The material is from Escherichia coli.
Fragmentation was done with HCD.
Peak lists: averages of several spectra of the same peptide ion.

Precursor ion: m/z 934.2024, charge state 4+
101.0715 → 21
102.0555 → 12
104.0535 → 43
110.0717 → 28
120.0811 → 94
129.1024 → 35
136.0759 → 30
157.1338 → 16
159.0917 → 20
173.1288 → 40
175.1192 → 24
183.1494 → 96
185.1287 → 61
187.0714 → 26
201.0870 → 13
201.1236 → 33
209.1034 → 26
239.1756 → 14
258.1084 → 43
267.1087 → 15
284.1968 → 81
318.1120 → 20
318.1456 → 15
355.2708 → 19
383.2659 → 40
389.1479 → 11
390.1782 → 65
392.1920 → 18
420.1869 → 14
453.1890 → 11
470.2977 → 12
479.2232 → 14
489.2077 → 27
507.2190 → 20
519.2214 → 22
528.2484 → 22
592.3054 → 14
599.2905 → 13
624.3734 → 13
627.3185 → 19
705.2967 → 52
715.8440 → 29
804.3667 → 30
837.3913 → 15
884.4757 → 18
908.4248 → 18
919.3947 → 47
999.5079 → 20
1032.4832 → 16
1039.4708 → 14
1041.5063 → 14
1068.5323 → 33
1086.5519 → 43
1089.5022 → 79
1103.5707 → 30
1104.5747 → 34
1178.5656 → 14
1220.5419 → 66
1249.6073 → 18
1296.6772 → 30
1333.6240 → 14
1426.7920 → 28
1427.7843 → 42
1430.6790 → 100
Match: LAVVSTANQDSPLMGEAISGASGFPIMGLDVWEHAY
Conf.: secure
Elemental formula: C166H253N41O53S2
Share of listed intensity explained: 74%
Bond coverage: 18 of 35
Protein's organism: Escherichia coli
What each peak is:
| m/z | ion |
|---|---|
| 101.0715 | Imm-Q |
| 102.0555 | Imm-E |
| 104.0535 | Imm-M |
| 110.0717 | Imm-H |
| 120.0811 | Imm-F |
| 136.0759 | Imm-Y |
| 157.1338 | a2 |
| 159.0917 | Imm-W |
| 173.1288 | int IS-CO |
| 185.1287 | b2 |
| 187.0714 | int GE |
| 201.0870 | int EA |
| 201.1236 | int IS |
| 209.1034 | int HA |
| 258.1084 | int GEA |
| 267.1087 | int EH |
| 284.1968 | b3 |
| 318.1120 | int MGE |
| 355.2708 | a4 |
| 383.2659 | b4 |
| 389.1479 | int MGEA |
| 390.1782 | y3 |
| 453.1890 | int WEH |
| 470.2977 | b5 |
| 519.2214 | y4 |
| 528.2484 | int PLMGE |
| 599.2905 | int PLMGEA |
| 624.3734 | b7-H2O |
| 627.3185 | int PIMGLD |
| 705.2967 | y5 |
| 715.8440 | y12²⁺ |
| 804.3667 | y6 |
| 884.4757 | b9 |
| 919.3947 | y7 |
| 999.5079 | b10 |
| 1032.4832 | y8 |
| 1068.5323 | b11-H2O |
| 1086.5519 | b11 |
| 1089.5022 | y9 |
| 1220.5419 | y10 |
| 1296.6772 | b13 |
| 1333.6240 | y11 |
| 1430.6790 | y12 |